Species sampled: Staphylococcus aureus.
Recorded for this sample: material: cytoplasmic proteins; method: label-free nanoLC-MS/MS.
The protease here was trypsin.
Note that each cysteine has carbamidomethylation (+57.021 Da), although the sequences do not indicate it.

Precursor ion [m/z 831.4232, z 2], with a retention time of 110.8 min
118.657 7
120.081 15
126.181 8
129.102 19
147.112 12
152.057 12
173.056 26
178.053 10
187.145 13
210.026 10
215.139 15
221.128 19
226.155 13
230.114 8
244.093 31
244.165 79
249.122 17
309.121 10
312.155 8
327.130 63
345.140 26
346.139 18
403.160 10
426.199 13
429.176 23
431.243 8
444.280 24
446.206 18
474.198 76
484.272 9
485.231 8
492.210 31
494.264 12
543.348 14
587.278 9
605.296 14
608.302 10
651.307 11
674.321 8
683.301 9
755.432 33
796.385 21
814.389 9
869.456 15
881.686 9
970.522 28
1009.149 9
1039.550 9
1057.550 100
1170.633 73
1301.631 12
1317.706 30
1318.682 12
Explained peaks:
m/z 120.081: Imm-F
m/z 129.102: y1-H2O
m/z 147.112: y1
m/z 173.056: b2
m/z 221.128: internal TF-CO
m/z 226.155: y2-H2O
m/z 230.114: internal GAT
m/z 244.093: b3
m/z 244.165: y2
m/z 249.122: internal TF
m/z 312.155: internal PDV
m/z 327.130: b4-H2O
m/z 345.140: b4
m/z 426.199: internal NPDV
m/z 444.280: y4
m/z 474.198: b5-H2O
m/z 492.210: b5
m/z 543.348: y5
m/z 587.278: b6-H2O
m/z 605.296: b6
m/z 674.321: b7-H2O
m/z 755.432: y7
m/z 970.522: y9
m/z 1039.550: y10-H2O
m/z 1057.550: y10
m/z 1170.633: y11
m/z 1317.706: y12
Leading candidate: N(deam)GATFISTNPDVSIPK
Estimated probability: 99%
Alternative assignments: none in contention
PTMs: deamidation on N1
Elemental formula: C73H116N18O26
Monoisotopic mass: 1660.8308 Da
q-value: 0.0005
Source protein: Acid sugar phosphatase (nagD, Q99VE8)
Precursor neutral mass: 1660.832 Da
Order not shown by the fragments: N1-G2, T8-N9, P10-D11, S13-I14